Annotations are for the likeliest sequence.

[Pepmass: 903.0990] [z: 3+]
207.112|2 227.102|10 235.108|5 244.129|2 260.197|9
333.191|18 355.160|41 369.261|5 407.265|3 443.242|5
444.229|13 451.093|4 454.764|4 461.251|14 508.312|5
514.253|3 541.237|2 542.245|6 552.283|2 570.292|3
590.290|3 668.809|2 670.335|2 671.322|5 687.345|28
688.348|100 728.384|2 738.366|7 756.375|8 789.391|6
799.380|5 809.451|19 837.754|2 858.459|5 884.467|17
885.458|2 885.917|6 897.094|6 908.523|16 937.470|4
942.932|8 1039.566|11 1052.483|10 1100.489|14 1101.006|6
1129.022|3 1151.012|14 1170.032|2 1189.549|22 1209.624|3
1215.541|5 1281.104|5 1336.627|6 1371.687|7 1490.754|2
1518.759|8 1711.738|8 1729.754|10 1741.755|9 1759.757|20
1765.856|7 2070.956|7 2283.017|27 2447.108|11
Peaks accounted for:
260.197 y2 +LK
407.265 y3 +F
508.312 y4 +T
937.470 y7 +NE[Carbamidomethyl]E
1052.483 y8 +D
1189.549 y9 +H
1336.627 y10 +F
668.809 y10²⁺
1170.032 y19²⁺
369.261 b3 +LVR
809.451 b7
908.523 b8 +V
454.764 b8²⁺
1039.566 b9 +M
1371.687 b12 +C[Carbamidomethyl]TA
1518.759 b13 +F
885.917 b15²⁺ +HD
942.932 b16²⁺ +N
2070.956 b17 +E[Carbamidomethyl]
1100.489 b18²⁺ +E
1151.012 b19²⁺ +T
1281.104 b21²⁺ +FL
2283.017 b19-H2O
1215.541 b20-H2O²⁺
1490.754 a13
897.094 parent-H2O³⁺
Proposed peptide: LVRPEVDVMC[Carbamidomethyl]TAFHDNE[Carbamidomethyl]ETFLK, probability 0.40; alternatively LVRPEVDVMC[Carbamidomethyl]TAFHDNEE[Carbamidomethyl]TFLK, probability 0.35
Observed mass: 2706.275 Da

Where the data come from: Taxon: Homo sapiens. The sample: material: cerebrospinal fluid. Digestion was done with trypsin. Data were collected on Q Exactive. Fragments with a clear isotope pattern were recalculated as singly charged ions.